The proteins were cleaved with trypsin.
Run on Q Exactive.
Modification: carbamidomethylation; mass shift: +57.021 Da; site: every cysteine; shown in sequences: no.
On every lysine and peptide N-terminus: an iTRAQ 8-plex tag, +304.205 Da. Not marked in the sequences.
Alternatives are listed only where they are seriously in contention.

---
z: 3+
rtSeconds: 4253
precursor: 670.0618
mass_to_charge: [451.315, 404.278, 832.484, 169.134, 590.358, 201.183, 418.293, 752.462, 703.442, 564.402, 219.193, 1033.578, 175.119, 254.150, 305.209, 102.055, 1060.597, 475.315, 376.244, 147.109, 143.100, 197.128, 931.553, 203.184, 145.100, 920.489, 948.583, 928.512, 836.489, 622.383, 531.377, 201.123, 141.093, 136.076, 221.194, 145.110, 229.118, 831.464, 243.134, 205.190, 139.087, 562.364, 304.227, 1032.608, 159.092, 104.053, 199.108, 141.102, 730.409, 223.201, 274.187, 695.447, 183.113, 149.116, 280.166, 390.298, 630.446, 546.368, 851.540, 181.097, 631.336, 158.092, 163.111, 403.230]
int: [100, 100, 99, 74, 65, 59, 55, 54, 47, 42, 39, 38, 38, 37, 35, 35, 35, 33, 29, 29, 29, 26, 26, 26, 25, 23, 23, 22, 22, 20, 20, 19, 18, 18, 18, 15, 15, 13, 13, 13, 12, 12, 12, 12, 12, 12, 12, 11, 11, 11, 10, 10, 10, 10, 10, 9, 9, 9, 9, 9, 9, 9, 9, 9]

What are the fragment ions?
102.055 (imm(E)) | 104.053 (imm(M)) | 159.092 (imm(W)) | 254.150 (internal PVG) | 274.187 (y2-NH3 2+) | 305.209 (tag ion) | 404.278 (b1) | 451.315 (y1) | 562.364 (a2) | 564.402 (y2) | 590.358 (b2) | 695.447 (y3) | 703.442 (b3) | 752.462 (y4) | 832.484 (b4) | 931.553 (b5) | 948.583 (y6) | 1060.597 (b6)

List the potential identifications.
VWLEVEPVGMLK
Match confidence: 0.99
Close rivals: none